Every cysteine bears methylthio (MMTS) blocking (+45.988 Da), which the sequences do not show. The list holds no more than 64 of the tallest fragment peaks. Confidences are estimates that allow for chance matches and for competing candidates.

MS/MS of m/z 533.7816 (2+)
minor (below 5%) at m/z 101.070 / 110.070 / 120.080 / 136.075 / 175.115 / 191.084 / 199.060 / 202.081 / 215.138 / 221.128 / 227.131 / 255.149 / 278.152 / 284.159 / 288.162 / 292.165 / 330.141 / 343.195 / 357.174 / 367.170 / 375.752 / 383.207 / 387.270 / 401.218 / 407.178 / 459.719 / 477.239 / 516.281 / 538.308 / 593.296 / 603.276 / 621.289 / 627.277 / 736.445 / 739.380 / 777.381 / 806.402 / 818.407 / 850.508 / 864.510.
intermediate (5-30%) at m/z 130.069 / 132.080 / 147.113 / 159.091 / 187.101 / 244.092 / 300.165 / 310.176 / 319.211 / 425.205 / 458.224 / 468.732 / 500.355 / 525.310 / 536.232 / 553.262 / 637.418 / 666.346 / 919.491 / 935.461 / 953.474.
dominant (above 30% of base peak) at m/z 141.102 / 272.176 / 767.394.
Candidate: LWTIQDYK, 99%
PTMs: none; Elemental formula: C51H75N11O14; Calculated monoisotopic mass: 1065.5495 Da; Matched intensity: 60%; Protein match: Uncharacterized protein (POCTA_138.1.T0250096, A0A8S1TBC6); Protein positions: 232-239; Residues the ladder does not order: none
Explained peaks: {"101.07": "imm(Q)", "136.08": "imm(Y)", "147.11": "y1", "159.09": "imm(W)", "215.14": "int TI", "244.09": "int QD", "272.18": "a2", "292.17": "y2-H2O", "310.18": "y2", "343.20": "int TIQ", "357.17": "int IQD", "383.21": "b3-H2O", "401.22": "b3", "425.21": "y3", "458.22": "int TIQD", "477.24": "y7 2+", "536.23": "y4-NH3", "553.26": "y4", "666.35": "y5", "739.38": "b6-H2O", "767.39": "y6", "935.46": "y7-H2O", "953.47": "y7"}

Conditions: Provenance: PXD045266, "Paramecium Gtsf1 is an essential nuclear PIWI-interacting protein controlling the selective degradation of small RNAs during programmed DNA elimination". Species sampled: Paramecium triaurelia. Experimental condition: strain: 51; material: whole cells; time: about 1.5 h before onset of autogamy; extract: anti-FLAG immunoprecipitation. Cleavage enzyme: trypsin. Acquisition instrument: LTQ Orbitrap Elite.